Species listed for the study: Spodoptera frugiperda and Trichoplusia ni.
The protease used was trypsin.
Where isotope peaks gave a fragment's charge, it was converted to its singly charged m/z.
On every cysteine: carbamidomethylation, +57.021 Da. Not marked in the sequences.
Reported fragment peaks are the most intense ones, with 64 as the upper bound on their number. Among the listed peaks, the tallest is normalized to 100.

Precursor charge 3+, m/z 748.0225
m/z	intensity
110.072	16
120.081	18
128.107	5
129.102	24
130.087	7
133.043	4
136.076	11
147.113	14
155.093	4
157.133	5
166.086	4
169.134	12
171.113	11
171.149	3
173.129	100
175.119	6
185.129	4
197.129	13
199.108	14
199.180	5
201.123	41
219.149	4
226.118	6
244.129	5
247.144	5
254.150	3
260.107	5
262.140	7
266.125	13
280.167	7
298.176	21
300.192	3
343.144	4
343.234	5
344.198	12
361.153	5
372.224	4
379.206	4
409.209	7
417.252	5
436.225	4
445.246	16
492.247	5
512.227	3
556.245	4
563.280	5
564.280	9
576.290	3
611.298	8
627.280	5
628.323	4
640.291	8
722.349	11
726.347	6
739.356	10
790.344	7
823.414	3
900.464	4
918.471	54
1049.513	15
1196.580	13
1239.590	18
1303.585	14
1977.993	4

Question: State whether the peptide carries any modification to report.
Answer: Yes. Mods: oxidation on M16.

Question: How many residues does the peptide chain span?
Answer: Its length is 19 residues.

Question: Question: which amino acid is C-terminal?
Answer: Lysine, K.

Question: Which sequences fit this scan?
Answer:
#1 TVVCTIHQPSSELYAM[+15.9949]FDK, 99%

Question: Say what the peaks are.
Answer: H immonium (110.072), F immonium (120.081), y1-H2O (129.102), y1-NH3 (130.087), C(cam) immonium (133.043), Y immonium (136.076), y1 (147.113), a2 (173.129), b2 (201.123), y2-H2O (244.129), y2 (262.140), b3 (300.192), internal VCT-H2O (343.144), internal VCT (361.153), internal IHQ (379.206), y3 (409.209), y4-CH4SO (492.247), internal CTIH (512.227), y4 (556.245), y5-CH4SO (563.280), y5 (627.280), y6-CH4SO (726.347), y6 (790.344), y11-CH4SO (1239.590), y11 (1303.585)

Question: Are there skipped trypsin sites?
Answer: No site was missed.